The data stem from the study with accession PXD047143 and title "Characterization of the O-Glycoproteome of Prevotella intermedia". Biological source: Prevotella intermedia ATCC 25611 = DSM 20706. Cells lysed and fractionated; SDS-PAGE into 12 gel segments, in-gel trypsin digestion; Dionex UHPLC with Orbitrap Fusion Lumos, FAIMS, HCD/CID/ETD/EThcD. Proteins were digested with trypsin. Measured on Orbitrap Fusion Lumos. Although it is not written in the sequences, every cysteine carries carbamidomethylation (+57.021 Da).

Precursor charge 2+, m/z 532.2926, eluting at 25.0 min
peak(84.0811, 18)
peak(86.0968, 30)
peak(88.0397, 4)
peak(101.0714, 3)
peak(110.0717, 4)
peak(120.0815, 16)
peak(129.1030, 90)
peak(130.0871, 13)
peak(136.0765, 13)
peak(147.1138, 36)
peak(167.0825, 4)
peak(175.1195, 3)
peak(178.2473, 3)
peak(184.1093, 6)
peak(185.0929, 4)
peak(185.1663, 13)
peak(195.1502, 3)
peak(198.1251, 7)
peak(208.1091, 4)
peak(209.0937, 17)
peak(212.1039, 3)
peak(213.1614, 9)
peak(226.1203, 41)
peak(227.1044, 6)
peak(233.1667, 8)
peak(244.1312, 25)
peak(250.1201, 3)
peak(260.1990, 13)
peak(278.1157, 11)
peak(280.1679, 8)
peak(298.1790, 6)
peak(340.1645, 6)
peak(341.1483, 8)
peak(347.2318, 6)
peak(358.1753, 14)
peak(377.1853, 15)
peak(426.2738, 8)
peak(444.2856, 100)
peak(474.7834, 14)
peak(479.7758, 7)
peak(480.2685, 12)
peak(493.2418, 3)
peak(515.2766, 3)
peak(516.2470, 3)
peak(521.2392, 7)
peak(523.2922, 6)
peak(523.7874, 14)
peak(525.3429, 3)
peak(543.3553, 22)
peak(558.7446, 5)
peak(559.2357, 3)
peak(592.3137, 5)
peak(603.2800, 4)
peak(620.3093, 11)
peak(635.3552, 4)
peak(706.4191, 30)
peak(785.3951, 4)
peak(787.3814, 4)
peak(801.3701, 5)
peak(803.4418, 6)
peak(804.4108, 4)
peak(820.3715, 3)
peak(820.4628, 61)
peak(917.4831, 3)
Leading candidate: DKNVLEFAK 50%; KDNVLEFAK 20%; anything else 30%
Fragment annotation (best match):
  84.0811 imm K-NH3
  86.0968 imm L/I
  88.0397 a1
  120.0815 imm F
  129.1030 y1-H2O
  130.0871 y1-NH3
  147.1138 y1
  185.1663 internal VL-CO
  213.1614 internal VL
  226.1203 b2-H2O
  227.1044 b2-NH3
  244.1312 b2
  340.1645 b3-H2O
  341.1483 b3-NH3
  358.1753 b3
  474.7834 y8++
  523.2922 prec-H2O++
  523.7874 prec-NH3++
  706.4191 y6
  803.4418 y7-NH3
  820.4628 y7
  917.4831 b8